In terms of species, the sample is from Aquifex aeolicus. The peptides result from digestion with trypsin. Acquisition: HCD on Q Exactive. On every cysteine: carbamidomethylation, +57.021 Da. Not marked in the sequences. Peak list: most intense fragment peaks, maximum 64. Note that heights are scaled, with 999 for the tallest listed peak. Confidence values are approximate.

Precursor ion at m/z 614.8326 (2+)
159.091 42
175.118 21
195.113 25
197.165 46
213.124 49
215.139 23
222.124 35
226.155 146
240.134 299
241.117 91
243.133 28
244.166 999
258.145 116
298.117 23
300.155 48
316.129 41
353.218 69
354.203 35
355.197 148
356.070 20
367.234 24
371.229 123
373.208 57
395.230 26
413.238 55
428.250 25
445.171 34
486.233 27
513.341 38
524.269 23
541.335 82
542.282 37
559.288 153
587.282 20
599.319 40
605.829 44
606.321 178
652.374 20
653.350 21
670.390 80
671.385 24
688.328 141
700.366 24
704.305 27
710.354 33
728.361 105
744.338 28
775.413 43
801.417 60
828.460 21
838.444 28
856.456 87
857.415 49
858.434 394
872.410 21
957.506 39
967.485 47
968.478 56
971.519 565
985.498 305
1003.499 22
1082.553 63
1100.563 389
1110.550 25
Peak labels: 244.166 -> y2 | 373.208 -> y3 | 559.288 -> y4 | 688.328 -> y5 | 801.417 -> y6 | 858.434 -> y7 | 971.519 -> y8 | 1100.563 -> y9 | 258.145 -> b2 | 371.229 -> b3 | 428.250 -> b4 | 541.335 -> b5 | 856.456 -> b7 | 985.498 -> b8 | 1082.553 -> b9 | 226.155 -> y2-H2O | 355.197 -> y3-H2O | 240.134 -> b2-H2O | 241.117 -> b2-NH3 | 353.218 -> b3-H2O | 354.203 -> b3-NH3 | 653.350 -> b6-NH3 | 838.444 -> b7-H2O | 967.485 -> b8-H2O | 968.478 -> b8-NH3 | 513.341 -> a5 | 828.460 -> a7 | 957.506 -> a8 | 605.829 -> p-H2O^2 | 606.321 -> p-NH3^2 | 215.139 -> int(EL-CO) | 243.133 -> int(EL) | 298.117 -> int(EW-H2O) | 300.155 -> int(ELG) | 316.129 -> int(EW) | 413.238 -> int(ELGI) | 445.171 -> int(EWE) | 486.233 -> int(GIEW) | 159.091 -> imm W
Possible sequences: {"KELGIEWEPK": "firm"}
Chemical formula: C57H89N13O17
Mass error: +0.6 ppm
Intensity explained: 86%
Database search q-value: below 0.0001
Measured neutral mass: 1227.651 Da